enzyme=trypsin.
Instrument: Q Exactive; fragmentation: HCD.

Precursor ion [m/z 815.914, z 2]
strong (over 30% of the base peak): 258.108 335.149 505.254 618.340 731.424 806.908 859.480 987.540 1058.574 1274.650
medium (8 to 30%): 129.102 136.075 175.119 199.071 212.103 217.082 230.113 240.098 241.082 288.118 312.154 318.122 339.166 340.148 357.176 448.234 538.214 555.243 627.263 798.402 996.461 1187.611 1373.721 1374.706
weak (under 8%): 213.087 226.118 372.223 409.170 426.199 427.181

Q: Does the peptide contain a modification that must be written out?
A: The answer is yes: carbamidomethylation on C13.

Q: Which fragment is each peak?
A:
mz,ion
175.12,y1
335.15,y2
448.23,y3
505.25,y4
618.34,y5
731.42,y6
859.48,y7
987.54,y8
1058.57,y9
1187.61,y10
1274.65,y11
1373.72,y12
258.11,b2
357.18,b3
318.12,y2-17
240.10,b2-18
241.08,b2-17
339.17,b3-18
340.15,b3-17
426.20,b4-18
427.18,b4-17
555.24,b5-18
627.26,b6-17
996.46,b9-17
230.11,a2
806.91,prec-18^2
199.07,internal SE-18
217.08,internal SE
288.12,internal SEA

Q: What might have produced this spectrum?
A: QEVSEAQQLIGIC(cam)R
Confidence: 99%